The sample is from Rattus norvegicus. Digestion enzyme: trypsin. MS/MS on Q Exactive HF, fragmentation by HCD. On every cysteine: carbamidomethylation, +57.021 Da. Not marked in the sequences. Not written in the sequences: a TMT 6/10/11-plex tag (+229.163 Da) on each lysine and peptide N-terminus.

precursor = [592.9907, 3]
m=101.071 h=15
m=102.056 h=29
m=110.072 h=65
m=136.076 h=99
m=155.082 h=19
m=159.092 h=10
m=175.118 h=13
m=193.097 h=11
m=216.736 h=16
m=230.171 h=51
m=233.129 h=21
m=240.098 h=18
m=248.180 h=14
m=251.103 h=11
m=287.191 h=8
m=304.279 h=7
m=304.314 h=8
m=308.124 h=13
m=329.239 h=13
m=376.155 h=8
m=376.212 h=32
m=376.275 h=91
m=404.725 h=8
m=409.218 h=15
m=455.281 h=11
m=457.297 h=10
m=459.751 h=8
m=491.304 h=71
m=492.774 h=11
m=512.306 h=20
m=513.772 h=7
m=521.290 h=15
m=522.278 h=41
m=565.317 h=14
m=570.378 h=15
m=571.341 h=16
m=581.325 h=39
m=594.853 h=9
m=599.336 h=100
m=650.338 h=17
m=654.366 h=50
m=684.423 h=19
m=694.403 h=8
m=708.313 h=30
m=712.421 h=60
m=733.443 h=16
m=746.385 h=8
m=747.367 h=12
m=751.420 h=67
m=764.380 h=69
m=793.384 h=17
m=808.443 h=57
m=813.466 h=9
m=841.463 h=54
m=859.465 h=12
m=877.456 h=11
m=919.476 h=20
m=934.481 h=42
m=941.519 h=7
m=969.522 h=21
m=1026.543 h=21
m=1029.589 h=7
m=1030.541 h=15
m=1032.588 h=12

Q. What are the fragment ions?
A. y1 at 376.275; y2 at 491.304; y3 at 654.366; y4 at 751.420; y4 2+ at 376.212; y5 at 808.443; y5 2+ at 404.725; b1 at 287.191; b3 at 455.281; b4 at 512.306; b5 at 599.336; b6 at 712.421; b7 at 841.463; b8 at 969.522; b9 at 1026.543; y6-NH3 at 919.476; y6-H2O 2+ at 459.751; b5-H2O at 581.325; b6-H2O at 694.403; a5 at 571.341; a6 at 684.423; a7 at 813.466; int. GP at 155.082; immonium Q at 101.071; immonium E at 102.056; immonium Y at 136.076; intact tag at 230.171

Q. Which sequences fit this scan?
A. GPAGSIEQGPYDK
Match probability: 0.99